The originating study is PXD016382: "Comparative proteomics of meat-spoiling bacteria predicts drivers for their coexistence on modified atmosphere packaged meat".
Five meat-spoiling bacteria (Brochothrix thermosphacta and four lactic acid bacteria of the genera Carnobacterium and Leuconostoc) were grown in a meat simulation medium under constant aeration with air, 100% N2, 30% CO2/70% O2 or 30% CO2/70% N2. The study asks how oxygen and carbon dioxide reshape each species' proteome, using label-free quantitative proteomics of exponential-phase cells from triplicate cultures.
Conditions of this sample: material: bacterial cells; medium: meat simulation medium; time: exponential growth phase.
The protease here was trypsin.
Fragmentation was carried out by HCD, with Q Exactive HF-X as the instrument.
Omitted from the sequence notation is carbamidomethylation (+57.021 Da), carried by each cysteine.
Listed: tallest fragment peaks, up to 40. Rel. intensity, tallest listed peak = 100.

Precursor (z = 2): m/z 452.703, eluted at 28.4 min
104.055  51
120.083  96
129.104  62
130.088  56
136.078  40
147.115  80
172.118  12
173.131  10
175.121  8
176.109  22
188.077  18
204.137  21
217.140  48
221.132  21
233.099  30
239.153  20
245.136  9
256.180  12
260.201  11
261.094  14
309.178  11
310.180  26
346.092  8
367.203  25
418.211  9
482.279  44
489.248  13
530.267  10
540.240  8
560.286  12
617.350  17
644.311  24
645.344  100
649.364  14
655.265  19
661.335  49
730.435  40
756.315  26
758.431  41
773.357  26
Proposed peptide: MENYYGK (99%)
Mods: none
Chemical formula: C40H57N9O13S
Calculated monoisotopic mass: 903.3797 Da
Matched intensity: 38%
Marked peaks: 104.06 is M immonium, 129.10 is y1-H2O, 130.09 is y1-NH3, 136.08 is Y immonium, 147.12 is y1, 204.14 is y2, 233.10 is a2, 261.09 is b2, 367.20 is y3, 530.27 is y4, 644.31 is y5, 773.36 is y6